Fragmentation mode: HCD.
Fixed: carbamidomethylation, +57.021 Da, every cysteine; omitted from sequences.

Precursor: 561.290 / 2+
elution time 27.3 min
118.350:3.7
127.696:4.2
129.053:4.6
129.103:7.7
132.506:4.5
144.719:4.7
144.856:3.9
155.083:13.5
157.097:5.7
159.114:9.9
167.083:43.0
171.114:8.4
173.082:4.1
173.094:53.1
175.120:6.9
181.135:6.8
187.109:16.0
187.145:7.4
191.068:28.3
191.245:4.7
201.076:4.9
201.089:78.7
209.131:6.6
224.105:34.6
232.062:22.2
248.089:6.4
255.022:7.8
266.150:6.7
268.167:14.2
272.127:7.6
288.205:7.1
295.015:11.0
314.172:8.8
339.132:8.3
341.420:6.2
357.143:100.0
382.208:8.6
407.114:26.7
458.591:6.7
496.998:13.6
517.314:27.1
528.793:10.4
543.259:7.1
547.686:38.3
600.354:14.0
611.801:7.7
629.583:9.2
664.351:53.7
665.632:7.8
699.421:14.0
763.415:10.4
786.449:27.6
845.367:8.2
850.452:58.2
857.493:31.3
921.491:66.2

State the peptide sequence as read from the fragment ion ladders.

Converting the precursor at m/z 561.290 (2+) to neutral mass gives 1120.565 Da.

y series, C-terminal residue first, counted from water plus a proton (19.018):
y1 175.120: +156.102 = R
y2 288.205: +113.085 = L/I
y4 517.314: +229.109 = a gap consistent with Q + T
y5 664.351: +147.037 = M(+15.99)
y6 763.415: +99.064 = V
y7 850.452: +87.037 = S
y8 921.491: +71.039 = A
Final y -> MH+: 200.08 = a gap consistent with A + E

b series (read from the N-terminus; start 1.007, a proton):
b2 201.089: +200.082 = a gap consistent with A + E
b3 272.127: +71.038 = A

Result: (200.082 Da)ASVM(+15.99)(229.109 Da)LR, incomplete where a mass is shown. L is written for L/I.

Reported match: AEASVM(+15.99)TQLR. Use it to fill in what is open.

200.082 Da is AE, whose residues add up to 200.080.
229.109 Da is TQ, whose residues add up to 229.106.
The peptide's calculated mass is 1120.555 Da.

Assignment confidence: 0.99
What each peak is:
m/z 173.094: a2
m/z 175.120: y1
m/z 201.089: b2
m/z 272.127: b3
m/z 288.205: y2
m/z 382.208: y6^2
m/z 517.314: y4
m/z 600.354: y5-64
m/z 664.351: y5
m/z 699.421: y6-64
m/z 763.415: y6
m/z 786.449: y7-64
m/z 850.452: y7
m/z 857.493: y8-64
m/z 921.491: y8